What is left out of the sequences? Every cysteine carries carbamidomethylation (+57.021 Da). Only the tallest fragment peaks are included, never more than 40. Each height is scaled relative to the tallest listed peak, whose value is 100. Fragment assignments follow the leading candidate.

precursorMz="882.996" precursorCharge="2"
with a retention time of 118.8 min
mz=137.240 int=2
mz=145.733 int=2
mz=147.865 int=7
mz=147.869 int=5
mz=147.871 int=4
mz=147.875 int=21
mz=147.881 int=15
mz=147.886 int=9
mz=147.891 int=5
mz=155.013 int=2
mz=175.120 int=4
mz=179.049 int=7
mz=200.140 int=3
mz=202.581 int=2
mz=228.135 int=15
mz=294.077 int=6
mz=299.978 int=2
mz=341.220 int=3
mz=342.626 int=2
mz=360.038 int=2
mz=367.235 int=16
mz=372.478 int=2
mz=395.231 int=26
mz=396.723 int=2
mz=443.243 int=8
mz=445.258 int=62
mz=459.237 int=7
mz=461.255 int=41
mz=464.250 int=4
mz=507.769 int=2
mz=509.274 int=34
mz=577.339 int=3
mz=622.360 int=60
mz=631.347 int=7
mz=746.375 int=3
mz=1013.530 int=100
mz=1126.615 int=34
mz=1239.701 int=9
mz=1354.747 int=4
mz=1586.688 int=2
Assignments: 175.120 = y1 | 631.347 = y5 | 746.375 = y6 | 1013.530 = y9 | 1126.615 = y10 | 1239.701 = y11 | 395.231 = b4-NH3 | 509.274 = b5-NH3 | 622.360 = b6-NH3 | 200.140 = IN-CO internal | 228.135 = IN internal | 341.220 = IIN internal
Interpretation: QGIINILPAVDELVDR
Estimated probability: 90%
Mods: none; Chemical formula: C78H133N21O25; Intensity explained: 55%; Backbone bonds with an ion: 6 of 15; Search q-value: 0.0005

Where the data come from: Species of origin: Nitratidesulfovibrio vulgaris str. Hildenborough. Cleaved with trypsin. Instrument: Orbitrap Fusion, HCD.